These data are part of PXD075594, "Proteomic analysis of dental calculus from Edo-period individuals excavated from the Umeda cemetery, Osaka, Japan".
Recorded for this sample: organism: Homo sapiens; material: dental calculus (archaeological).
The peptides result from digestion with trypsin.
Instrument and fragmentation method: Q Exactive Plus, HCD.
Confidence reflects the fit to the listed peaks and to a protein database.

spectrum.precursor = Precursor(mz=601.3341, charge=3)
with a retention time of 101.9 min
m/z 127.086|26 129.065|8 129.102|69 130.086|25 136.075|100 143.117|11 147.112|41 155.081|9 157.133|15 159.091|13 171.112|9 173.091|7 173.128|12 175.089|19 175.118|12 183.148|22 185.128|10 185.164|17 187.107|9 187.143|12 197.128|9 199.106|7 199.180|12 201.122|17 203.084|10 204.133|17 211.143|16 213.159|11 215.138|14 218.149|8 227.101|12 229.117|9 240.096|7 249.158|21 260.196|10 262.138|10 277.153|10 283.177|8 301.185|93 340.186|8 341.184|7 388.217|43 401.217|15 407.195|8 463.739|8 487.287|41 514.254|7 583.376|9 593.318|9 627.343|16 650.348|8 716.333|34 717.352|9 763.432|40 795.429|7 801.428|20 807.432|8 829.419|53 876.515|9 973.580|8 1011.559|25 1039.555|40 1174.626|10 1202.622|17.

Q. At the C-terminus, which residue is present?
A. K (lysine).

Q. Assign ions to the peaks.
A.
147.11	y1 +K
204.13	y2 +G
301.19	y3 +P
388.22	y4 +S
487.29	y5 +V
763.43	y7 +YI
876.52	y8 +L
203.08	b2 +AM
716.33	b6
829.42	b7 +L
463.74	b8(2+) +P
1039.56	b9 +L
1202.62	b10 +Y
129.10	y1-18
130.09	y1-17
187.11	y2-17
283.18	y3-18
175.09	a2
801.43	a7
1011.56	a9
1174.63	a10
127.09	internal-PG-28
155.08	internal-PG
183.15	internal-LP-28
185.16	internal-IV-28
201.12	internal-DL-28
211.14	internal-LP
213.16	internal-IV
229.12	internal-DL
249.16	internal-LY-28
277.15	internal-LY
136.08	imm. Y

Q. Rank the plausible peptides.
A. AMLERDLPLYIVSPGK
Confidence: confident

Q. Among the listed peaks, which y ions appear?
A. y1, y2, y3, y4, y5, y7 and y8.

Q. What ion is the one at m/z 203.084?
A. The ion b2 accounts for m/z 203.084: the first 2 residues (AM), charge 1+.

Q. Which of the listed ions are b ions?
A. b2, b6, b7, b8, b9 and b10.